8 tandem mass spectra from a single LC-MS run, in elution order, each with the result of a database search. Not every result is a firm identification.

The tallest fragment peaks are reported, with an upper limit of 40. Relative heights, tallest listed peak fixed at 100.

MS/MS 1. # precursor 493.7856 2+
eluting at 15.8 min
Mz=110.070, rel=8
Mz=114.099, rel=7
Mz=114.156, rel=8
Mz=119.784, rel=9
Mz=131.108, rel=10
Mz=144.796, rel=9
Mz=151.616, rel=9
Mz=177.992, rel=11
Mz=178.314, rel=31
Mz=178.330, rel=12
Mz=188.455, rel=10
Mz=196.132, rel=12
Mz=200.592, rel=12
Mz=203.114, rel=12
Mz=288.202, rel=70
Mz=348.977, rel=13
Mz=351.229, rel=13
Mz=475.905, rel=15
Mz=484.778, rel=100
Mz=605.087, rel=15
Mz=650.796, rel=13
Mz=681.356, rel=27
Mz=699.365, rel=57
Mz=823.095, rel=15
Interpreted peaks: none
Proposed peptide: none found

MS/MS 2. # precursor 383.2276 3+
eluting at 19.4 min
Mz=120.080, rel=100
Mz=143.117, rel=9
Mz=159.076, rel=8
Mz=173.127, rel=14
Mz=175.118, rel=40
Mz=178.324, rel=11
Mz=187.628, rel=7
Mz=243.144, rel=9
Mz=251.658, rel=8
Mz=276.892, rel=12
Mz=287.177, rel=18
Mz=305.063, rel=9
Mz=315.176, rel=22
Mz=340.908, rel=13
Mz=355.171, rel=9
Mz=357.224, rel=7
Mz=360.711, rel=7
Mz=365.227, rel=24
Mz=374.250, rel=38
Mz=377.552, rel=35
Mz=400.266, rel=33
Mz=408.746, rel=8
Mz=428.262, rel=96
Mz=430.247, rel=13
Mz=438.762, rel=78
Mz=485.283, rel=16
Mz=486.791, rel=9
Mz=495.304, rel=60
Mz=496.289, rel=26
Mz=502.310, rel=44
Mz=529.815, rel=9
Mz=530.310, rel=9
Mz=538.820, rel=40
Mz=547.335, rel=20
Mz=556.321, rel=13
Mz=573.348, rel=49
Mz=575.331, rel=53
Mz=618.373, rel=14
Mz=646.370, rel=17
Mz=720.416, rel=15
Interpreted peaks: Imm-F at 120.080, y(1) at 175.118, y(4) 2+ at 287.177, b(3) at 357.224, precursor-NH3 3+ at 377.552, y(8) 2+ at 496.289, a(5) at 547.335, y(4)-NH3 at 556.321, y(4) at 573.348, b(5) at 575.331
Proposed peptide: RLSFAERIR
Reliability: 40%
Other candidates: none of these 60%

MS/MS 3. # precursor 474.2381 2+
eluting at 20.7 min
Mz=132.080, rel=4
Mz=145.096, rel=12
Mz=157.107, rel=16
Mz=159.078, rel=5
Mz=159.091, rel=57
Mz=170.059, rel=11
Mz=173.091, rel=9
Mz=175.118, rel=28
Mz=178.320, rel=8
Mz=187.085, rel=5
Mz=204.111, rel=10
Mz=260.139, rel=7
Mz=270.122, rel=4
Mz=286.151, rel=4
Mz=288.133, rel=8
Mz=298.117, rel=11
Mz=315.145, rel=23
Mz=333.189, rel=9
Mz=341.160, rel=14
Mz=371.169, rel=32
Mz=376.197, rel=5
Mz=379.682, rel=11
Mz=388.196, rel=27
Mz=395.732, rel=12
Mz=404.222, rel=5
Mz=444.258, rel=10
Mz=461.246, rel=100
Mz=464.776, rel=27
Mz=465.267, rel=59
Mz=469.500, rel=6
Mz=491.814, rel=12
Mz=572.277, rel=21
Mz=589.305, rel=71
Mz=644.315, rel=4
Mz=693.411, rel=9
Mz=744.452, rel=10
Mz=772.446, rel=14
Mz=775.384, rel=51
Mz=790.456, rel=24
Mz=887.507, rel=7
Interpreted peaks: a(2) at 145.096, y(1)-H2O at 157.107, int. GT at 159.078, Imm-W at 159.091, b(2) at 173.091, y(1) at 175.118, int. TW-CO at 260.139, int. TW-H2O at 270.122, y(6)-H2O 2+ at 286.151, int. TW at 288.133, int. WQ at 315.145, y(3) at 333.189, b(3)-H2O at 341.160, y(7)-NH3 2+ at 379.682, y(7) 2+ at 388.196, y(4) at 404.222, y(5) at 461.246, y(6)-NH3 at 572.277, y(6) at 589.305, y(7) at 775.384
Proposed peptide: ATWQGAGTR
Reliability: 98%
Residues whose order the peaks leave open: A1-T2, G7-T8

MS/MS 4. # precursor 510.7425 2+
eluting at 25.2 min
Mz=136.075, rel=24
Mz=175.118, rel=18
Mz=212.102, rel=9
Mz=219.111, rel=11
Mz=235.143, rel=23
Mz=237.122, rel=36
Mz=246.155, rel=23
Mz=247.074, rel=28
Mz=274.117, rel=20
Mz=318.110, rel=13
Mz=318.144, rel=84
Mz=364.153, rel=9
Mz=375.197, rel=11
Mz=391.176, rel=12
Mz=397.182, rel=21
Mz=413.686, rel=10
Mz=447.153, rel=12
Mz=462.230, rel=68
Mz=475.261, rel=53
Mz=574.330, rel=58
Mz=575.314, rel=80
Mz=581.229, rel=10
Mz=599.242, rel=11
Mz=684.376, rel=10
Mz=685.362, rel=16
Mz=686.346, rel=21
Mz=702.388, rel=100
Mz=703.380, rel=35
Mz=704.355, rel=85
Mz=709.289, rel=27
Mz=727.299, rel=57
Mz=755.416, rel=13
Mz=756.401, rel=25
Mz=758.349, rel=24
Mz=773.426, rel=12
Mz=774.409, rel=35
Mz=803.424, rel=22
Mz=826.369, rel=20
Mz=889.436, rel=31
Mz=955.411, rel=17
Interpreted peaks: y(1) at 175.118, b(2) at 247.074, b(3) at 318.110, b(4) at 447.153, y(5) at 475.261, y(6) at 574.330, y(7)-H2O at 685.362, y(7)-NH3 at 686.346, b(8)-H2O at 727.299, y(8)-H2O at 756.401, y(8) at 774.409, y(9) at 889.436
Proposed peptide: MDAEVGAATR
Reliability: 95%
Residues whose order the peaks leave open: G6-T9

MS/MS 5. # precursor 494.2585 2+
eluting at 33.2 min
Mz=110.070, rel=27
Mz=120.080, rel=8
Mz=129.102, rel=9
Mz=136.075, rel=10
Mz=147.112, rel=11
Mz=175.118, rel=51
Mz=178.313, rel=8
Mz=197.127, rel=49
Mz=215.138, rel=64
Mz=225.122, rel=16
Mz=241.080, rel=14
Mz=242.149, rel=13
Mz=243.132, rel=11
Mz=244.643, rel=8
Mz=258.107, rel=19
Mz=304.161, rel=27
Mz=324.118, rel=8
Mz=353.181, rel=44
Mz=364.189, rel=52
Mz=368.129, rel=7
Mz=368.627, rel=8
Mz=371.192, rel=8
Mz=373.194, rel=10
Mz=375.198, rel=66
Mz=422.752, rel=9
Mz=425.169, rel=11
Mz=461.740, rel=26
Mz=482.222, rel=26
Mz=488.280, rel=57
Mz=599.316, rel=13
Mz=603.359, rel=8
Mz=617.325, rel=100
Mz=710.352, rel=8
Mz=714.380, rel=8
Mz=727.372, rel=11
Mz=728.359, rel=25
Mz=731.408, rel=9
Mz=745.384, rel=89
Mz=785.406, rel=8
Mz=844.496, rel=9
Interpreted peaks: y(1) at 175.118, a(2) at 215.138, b(2)-H2O at 225.122, int. LQ at 242.149, b(2) at 243.132, y(4) 2+ at 244.643, int. QE at 258.107, y(2) at 304.161, b(3)-H2O at 353.181, y(6)-H2O 2+ at 364.189, b(3) at 371.192, y(6) 2+ at 373.194, y(3) at 375.198, b(4)-H2O at 482.222, y(4) at 488.280, y(5)-H2O at 599.316, y(5) at 617.325, y(6)-H2O at 727.372, y(6)-NH3 at 728.359, y(6) at 745.384
Proposed peptide: ELQELAER
Reliability: 95%
Residues whose order the peaks leave open: E1-L2

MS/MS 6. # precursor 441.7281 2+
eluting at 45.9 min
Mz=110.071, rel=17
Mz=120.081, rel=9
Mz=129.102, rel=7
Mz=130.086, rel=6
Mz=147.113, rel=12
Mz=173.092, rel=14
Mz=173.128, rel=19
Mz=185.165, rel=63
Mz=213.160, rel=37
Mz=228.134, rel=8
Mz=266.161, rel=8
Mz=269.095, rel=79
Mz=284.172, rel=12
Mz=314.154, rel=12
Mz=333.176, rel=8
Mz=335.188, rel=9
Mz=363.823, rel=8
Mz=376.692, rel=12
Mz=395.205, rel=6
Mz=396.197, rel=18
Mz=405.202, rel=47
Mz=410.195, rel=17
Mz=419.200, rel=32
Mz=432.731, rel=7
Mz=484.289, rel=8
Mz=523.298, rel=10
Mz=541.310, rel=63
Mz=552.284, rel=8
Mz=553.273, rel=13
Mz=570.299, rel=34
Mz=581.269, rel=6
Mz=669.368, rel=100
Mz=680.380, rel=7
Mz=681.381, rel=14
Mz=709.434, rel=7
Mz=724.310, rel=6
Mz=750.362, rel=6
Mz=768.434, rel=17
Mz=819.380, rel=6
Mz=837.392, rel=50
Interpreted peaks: Imm-H at 110.071, y(1)-H2O at 129.102, y(1)-NH3 at 130.086, y(1) at 147.113, y(2)-H2O at 266.161, y(2) at 284.172, a(2) at 314.154, precursor-H2O 2+ at 432.731, y(4) at 484.289, y(5)-H2O at 523.298, y(5) at 541.310, b(5)-H2O at 581.269
Proposed peptide: C[+125.0477]LGSLHK
Reliability: 85%
Other candidates: none of these 15%
Residues whose order the peaks leave open: C1-L2, S4-L5

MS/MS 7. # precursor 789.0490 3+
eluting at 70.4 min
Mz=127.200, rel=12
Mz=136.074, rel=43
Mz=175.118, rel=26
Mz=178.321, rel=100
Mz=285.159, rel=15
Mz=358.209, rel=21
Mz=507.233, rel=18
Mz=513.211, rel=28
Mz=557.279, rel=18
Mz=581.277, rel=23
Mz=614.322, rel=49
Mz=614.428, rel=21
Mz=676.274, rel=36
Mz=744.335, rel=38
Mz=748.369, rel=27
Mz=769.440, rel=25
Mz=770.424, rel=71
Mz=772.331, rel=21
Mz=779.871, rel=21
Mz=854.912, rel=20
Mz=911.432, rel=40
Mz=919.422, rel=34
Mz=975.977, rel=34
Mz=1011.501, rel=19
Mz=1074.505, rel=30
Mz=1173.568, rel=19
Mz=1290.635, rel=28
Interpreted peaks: none
Proposed peptide: no peptide assigned

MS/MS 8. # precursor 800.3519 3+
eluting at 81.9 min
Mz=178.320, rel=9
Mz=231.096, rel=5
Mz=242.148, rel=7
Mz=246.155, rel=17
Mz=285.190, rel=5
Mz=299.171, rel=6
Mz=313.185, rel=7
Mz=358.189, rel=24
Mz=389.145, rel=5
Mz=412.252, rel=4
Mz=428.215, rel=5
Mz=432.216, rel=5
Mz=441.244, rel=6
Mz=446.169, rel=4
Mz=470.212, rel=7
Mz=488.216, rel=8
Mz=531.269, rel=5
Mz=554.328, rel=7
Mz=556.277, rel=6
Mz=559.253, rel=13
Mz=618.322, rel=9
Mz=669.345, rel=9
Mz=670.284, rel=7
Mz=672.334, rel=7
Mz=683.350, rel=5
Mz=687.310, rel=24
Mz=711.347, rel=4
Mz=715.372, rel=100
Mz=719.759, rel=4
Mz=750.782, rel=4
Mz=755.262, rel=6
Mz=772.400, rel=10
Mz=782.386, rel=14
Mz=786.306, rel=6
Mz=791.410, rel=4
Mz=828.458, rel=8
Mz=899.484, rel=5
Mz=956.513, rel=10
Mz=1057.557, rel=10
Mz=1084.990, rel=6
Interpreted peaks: none
Proposed peptide: unassigned

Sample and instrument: Species in the dataset: Yarrowia lipolytica and Rhodotorula toruloides. Recorded for this sample: strain: IFO0880; material: cells; method: label-free data-dependent acquisition, Orbitrap Fusion Lumos. Protease for the digest: trypsin. MS2 fragmentation method: HCD.